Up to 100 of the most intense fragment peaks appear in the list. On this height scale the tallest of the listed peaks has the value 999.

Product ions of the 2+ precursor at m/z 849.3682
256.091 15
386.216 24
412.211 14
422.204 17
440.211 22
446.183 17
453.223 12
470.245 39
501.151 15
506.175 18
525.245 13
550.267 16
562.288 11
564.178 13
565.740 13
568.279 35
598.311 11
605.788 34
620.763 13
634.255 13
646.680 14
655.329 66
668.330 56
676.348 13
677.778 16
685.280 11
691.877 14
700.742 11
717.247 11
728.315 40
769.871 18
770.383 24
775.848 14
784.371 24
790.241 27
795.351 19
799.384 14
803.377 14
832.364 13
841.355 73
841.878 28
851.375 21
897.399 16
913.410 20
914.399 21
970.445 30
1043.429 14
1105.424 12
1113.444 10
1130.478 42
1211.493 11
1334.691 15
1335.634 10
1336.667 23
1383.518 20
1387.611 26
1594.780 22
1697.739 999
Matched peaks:
* 1697.739 = p+
* 655.329 = y6+
* 1130.478 = y10+
* 728.315 = b6+
* 470.245 = y4+
* 568.279 = b5+
* 970.445 = y9+
* 784.371 = y7+
* 440.211 = b4+
* 913.410 = y8+
* 422.204 = b4-H2O+
* 550.267 = b5-H2O+
* 1043.429 = b9+
* 565.740 = y10++
* 620.763 = y11-H2O++
* 453.223 = y4-NH3+
* 598.311 = y5+
* 685.280 = y12-NH3++
* 1211.493 = b11-NH3+
* 1113.444 = y10-NH3+
Sequence: [Gln->pyro-Glu]-QSLQQC[Carbamidomethyl]GEEGQSAHR (prob. 99%)
PTMs: cyclisation to pyroglutamate on the N-terminus and carbamidomethylation on C6 | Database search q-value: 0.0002 | Protein: Rho family-interacting cell polarization regulator 1 (RIPOR1, Q6ZS17) | Order not shown by the fragments: Q1-Q4, S12-R15

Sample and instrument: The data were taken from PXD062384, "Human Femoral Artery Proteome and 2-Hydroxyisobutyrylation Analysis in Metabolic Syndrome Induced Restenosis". Taxonomy: Homo sapiens. The sample was digested using trypsin. Source instrument: timsTOF Pro. The software merged each recognised isotope cluster into one peak at charge 1.